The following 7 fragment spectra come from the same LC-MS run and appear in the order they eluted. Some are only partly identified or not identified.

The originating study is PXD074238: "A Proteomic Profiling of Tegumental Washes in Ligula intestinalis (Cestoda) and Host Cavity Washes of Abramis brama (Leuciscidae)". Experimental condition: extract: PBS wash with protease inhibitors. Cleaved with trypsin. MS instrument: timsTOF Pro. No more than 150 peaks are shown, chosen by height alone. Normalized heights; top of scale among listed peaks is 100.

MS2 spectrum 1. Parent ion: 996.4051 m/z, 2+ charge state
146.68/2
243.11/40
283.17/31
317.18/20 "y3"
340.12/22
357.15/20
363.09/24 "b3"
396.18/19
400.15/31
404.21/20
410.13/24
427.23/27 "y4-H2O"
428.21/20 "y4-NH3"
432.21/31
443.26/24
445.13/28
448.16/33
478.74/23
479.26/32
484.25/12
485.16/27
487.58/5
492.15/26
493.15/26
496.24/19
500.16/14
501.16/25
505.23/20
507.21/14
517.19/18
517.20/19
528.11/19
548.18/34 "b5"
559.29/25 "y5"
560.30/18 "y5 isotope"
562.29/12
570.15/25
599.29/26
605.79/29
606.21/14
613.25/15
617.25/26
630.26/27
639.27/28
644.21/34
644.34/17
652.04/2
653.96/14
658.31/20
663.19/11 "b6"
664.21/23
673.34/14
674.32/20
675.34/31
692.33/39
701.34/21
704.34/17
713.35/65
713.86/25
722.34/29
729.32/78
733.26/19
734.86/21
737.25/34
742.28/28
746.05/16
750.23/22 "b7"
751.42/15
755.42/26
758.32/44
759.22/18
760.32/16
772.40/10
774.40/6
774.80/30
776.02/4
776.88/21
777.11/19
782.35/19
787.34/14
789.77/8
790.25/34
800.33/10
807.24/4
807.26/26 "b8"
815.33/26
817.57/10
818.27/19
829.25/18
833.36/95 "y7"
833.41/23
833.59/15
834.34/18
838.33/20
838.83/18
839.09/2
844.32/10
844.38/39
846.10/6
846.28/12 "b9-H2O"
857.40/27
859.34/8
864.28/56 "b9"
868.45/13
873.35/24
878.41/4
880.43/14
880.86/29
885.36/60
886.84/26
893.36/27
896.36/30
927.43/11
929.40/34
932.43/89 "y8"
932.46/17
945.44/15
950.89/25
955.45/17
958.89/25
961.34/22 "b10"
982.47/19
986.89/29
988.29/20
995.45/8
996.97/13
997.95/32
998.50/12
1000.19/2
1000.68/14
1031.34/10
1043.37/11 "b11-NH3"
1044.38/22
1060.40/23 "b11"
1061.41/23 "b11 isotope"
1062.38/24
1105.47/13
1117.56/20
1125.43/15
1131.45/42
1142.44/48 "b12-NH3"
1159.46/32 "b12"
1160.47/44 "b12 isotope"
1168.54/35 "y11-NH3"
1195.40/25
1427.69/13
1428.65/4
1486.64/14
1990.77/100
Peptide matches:
1) DSC[Carbamidomethyl]QGDSGGPVVC[Carbamidomethyl]NNQLQG | 99%
Residues the ladder does not order: D1-C3, Q4-G5, C13-N14, N15-Q16, L17-G19

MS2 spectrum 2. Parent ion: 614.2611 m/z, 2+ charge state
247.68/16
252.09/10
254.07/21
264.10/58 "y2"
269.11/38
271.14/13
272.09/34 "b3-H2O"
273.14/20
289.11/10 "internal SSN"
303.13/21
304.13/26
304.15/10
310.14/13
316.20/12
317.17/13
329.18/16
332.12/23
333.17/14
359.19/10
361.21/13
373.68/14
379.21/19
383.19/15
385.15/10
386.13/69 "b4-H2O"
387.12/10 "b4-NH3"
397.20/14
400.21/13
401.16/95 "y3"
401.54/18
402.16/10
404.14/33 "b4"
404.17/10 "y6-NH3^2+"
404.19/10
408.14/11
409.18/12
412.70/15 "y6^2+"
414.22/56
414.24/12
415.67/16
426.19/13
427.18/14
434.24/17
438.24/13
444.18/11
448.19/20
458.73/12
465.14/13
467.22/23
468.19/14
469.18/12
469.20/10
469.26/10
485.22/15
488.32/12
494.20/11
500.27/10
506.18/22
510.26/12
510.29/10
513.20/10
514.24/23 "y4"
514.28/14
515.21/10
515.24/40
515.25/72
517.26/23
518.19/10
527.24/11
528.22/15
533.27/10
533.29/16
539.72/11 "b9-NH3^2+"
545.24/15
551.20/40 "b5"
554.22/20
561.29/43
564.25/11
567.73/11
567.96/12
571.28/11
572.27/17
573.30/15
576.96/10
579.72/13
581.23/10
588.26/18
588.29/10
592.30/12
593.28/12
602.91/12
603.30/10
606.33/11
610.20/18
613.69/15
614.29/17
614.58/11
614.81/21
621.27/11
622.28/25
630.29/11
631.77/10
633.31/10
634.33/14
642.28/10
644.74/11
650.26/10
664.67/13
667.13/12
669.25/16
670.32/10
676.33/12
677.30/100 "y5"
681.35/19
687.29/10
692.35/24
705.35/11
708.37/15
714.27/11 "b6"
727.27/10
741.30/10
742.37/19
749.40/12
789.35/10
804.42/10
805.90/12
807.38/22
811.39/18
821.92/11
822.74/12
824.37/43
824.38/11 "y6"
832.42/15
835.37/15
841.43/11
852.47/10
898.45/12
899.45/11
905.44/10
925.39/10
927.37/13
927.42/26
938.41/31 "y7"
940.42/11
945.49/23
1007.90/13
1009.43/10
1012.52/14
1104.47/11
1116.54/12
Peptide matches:
1) DSSNFYLHMN | 99%
Residues the ladder does not order: D1-S3, M9-N10

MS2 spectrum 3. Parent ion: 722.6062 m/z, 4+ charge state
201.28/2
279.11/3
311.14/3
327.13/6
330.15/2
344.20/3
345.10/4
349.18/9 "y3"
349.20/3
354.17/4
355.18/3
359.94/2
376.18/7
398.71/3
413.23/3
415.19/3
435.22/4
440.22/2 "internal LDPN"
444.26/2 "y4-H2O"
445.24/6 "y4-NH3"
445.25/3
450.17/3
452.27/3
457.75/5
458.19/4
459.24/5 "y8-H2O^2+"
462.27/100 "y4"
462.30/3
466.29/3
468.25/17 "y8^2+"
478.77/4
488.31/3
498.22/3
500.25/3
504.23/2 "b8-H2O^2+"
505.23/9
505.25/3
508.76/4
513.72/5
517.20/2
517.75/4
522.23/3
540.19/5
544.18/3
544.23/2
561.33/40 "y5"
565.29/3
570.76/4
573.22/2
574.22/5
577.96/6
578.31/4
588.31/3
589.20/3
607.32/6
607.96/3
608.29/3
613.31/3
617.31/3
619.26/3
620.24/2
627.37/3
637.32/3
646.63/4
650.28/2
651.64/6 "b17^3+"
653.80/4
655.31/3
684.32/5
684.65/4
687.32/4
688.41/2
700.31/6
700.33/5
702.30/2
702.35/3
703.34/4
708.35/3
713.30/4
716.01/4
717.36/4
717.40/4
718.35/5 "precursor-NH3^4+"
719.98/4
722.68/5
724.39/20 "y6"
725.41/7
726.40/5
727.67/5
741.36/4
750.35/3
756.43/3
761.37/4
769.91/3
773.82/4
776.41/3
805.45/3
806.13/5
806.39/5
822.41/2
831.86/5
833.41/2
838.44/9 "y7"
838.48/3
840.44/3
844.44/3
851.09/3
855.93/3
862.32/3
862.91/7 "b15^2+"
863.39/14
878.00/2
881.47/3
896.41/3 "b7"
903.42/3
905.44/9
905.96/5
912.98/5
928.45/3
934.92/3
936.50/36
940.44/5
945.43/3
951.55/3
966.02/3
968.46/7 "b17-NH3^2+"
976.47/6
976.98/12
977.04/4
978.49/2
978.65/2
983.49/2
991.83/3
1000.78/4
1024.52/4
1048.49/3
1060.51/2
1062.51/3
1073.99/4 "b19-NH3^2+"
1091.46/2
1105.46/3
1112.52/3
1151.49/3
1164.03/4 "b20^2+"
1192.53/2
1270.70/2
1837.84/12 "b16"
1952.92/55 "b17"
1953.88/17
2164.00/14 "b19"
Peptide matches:
1) HLTDLNW[Oxidation]ENLKGGDDLDPNYVLSSR | 20%
2) H[Oxidation]LTDLNWENLKGGDDLDPNYVLSSR | 15%
3) other | 65%
Same sequence; the site is what is uncertain.

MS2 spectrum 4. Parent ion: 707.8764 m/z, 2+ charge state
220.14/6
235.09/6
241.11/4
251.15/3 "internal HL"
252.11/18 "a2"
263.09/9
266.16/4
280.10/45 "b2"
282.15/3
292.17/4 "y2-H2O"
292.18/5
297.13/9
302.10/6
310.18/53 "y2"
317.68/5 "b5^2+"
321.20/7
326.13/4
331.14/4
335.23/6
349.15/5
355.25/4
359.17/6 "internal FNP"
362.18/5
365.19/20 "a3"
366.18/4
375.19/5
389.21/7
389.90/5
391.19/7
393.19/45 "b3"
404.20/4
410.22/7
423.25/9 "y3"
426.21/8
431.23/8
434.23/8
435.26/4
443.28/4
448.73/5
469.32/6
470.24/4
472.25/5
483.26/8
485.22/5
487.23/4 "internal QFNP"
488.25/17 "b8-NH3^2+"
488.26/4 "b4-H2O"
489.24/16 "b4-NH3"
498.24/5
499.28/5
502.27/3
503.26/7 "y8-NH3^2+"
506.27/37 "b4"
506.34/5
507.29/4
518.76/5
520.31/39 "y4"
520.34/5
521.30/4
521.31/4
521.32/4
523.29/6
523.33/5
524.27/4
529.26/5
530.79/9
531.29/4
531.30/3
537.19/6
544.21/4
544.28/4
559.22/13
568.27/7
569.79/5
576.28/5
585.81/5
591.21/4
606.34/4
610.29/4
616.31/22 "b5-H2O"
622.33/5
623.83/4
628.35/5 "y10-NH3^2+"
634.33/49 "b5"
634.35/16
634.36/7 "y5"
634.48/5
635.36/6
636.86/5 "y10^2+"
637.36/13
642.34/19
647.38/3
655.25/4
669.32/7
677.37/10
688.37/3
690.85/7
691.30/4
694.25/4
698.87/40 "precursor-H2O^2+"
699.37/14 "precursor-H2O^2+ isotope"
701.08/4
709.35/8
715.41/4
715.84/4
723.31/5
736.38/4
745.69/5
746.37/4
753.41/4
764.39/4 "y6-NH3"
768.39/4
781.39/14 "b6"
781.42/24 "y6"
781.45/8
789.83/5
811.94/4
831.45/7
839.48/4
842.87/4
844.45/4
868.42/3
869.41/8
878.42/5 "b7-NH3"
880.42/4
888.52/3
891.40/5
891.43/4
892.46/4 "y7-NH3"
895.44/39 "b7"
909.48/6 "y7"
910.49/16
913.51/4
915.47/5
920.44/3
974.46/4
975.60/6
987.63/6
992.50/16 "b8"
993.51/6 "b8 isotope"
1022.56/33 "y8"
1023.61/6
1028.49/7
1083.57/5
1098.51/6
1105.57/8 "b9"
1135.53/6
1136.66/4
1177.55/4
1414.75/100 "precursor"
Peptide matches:
1) [Formyl]-NHLIQFNPLYK | 85%
2) other | 15%
Residues the ladder does not order: Y10-K11

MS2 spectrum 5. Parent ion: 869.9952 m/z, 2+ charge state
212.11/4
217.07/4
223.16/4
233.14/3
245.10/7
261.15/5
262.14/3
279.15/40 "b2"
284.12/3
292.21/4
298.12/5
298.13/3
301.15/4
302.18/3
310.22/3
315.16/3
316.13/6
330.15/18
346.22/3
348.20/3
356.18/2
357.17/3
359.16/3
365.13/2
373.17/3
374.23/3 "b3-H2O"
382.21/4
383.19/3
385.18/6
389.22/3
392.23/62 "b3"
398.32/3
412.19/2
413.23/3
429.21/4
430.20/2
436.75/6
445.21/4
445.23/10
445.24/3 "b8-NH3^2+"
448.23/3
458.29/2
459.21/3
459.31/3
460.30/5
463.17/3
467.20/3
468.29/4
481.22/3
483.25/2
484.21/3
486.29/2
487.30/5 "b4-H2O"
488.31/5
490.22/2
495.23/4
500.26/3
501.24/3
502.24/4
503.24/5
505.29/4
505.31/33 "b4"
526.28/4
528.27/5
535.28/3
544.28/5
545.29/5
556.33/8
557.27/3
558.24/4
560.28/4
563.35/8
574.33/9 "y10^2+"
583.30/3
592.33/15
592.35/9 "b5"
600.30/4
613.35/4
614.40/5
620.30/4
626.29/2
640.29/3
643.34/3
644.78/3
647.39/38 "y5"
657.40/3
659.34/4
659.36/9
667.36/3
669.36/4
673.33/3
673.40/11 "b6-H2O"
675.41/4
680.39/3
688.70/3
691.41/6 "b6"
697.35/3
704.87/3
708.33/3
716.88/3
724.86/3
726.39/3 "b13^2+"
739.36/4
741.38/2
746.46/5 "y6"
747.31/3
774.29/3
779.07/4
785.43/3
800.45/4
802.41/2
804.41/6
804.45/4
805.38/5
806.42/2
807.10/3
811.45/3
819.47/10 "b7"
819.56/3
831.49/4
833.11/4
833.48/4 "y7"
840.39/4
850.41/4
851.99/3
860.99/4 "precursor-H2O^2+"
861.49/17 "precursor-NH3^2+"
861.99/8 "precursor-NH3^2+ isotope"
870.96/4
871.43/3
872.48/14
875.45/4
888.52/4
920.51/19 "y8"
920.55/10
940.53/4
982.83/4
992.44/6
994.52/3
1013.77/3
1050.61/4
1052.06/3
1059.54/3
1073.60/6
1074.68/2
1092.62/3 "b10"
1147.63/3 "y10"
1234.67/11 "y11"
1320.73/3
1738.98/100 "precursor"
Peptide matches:
1) [Formyl]-IHLLSVQSSVPYVLR | 85%
2) other | 15%
Residues the ladder does not order: I1-H2, P11-V13, L14-R15

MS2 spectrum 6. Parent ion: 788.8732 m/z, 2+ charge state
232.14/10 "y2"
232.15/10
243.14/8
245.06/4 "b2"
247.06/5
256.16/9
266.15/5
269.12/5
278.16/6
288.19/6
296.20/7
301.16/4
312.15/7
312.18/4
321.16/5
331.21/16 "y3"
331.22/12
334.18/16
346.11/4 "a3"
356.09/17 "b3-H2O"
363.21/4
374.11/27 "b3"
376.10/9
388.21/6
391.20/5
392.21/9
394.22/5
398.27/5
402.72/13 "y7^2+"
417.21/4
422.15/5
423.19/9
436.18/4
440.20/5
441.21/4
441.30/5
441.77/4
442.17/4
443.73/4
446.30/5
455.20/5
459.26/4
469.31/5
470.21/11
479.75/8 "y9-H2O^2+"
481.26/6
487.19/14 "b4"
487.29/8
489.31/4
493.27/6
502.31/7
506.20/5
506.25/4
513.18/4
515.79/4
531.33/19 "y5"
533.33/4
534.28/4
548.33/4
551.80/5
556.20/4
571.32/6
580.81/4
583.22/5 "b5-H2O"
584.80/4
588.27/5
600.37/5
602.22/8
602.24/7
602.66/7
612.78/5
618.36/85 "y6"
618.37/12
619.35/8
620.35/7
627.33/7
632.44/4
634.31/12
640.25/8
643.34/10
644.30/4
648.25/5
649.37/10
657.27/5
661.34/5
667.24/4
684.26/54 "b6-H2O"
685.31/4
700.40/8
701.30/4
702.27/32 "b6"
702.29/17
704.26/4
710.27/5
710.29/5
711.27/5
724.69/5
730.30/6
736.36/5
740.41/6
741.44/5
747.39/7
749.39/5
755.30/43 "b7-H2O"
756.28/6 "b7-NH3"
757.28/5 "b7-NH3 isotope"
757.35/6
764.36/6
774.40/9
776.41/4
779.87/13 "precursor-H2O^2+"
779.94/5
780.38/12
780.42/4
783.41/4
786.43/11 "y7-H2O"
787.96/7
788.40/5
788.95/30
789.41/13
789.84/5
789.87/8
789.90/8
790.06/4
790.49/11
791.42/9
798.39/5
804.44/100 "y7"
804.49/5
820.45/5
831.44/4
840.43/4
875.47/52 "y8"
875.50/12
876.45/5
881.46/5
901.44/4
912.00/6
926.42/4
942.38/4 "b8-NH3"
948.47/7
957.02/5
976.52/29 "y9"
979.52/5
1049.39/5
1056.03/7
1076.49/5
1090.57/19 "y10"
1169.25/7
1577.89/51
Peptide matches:
1) C[Pyro-carbamidomethyl]TELNTAWSSLVGR | 70%
2) other | 30%

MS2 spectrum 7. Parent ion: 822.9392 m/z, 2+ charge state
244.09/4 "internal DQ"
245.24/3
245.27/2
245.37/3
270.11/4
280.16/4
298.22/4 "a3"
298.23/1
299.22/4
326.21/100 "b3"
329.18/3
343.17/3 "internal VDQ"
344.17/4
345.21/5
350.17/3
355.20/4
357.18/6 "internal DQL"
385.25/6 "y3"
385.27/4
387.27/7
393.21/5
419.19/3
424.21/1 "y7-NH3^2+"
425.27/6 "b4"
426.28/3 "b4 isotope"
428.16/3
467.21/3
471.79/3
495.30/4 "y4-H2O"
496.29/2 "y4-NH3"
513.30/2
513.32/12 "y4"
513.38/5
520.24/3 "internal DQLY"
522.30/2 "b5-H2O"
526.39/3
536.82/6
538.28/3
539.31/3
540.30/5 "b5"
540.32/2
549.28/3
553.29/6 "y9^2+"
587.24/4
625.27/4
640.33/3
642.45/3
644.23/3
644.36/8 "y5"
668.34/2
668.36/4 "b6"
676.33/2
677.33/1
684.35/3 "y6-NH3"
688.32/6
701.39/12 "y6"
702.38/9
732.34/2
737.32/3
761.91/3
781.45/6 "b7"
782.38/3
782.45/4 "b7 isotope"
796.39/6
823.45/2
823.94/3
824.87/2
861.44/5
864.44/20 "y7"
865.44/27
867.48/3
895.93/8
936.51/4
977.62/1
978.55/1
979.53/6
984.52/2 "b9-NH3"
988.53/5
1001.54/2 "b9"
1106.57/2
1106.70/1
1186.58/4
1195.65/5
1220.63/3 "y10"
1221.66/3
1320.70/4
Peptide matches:
1) [Formyl]-LAIVDQLYGMQPLR | 60%
2) [Formyl]-LAIVDQLYGMQPIR | 30%
The I/L forms fit the peaks equally well.